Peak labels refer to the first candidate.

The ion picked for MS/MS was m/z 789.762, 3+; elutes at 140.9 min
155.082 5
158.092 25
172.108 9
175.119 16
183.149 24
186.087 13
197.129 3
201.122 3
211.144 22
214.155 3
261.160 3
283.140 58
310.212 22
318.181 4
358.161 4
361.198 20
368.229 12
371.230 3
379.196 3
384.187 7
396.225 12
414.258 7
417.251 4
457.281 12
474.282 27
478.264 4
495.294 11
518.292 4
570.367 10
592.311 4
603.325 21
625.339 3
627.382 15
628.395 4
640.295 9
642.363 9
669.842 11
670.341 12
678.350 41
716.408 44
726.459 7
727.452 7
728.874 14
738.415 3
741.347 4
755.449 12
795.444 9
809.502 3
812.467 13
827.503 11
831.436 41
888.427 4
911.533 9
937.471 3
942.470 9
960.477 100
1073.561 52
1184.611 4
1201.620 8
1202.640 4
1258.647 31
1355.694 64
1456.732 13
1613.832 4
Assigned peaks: y1 at 175.12, y2 at 361.20, y3 at 474.28, y4 at 603.33, y5 at 716.41, y6 at 831.44, y7 at 960.48, y8 at 1073.56, y9 at 1201.62, y10 at 1258.65, y11 at 1355.69, y11 2+ at 678.35, y12 at 1456.73, y12 2+ at 728.87, b2 at 186.09, b3 at 283.14, b4 at 396.23, b5 at 495.29, b6 at 642.36, b7 at 755.45, b8 at 812.47, b9 at 911.53, y7-H2O at 942.47, y9-H2O 2+ at 592.31, y11-NH3 2+ at 669.84, b4-NH3 at 379.20, b5-NH3 at 478.26, b6-NH3 at 625.34, b7-NH3 at 738.42, b8-NH3 at 795.44, a2 at 158.09, a4 at 368.23, a7 at 727.45, int. PG at 155.08, int. PI-CO at 183.15, int. VT at 201.12, int. PI at 211.14, int. FL at 261.16, int. PIV at 310.21, int. FLG at 318.18, int. IED at 358.16, int. LGVT at 371.23, int. TPGQ at 384.19, int. VFLG at 417.25, int. PIVF at 457.28, int. PIVFL at 570.37, int. PIVFLG at 627.38, int. PGQIED at 640.30, y11-NH3 2+ iso1 at 670.34
Proposed peptide: NAPIVFLGVTPGQIEDLELWR
Confidence: firm
PTMs: none; Intensity explained: 92%; Cleavages seen: 19 of 20; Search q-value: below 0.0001; Source protein: Uncharacterized protein (B9G79_01720, A0A1Z3N4H1); Species: Bdellovibrio bacteriovorus; Neutral mass: 2366.264 Da; Stretches of unproven order: N1-A2

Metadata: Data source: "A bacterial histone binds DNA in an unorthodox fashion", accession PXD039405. Proteolysis: trypsin. Fragmentation | HCD.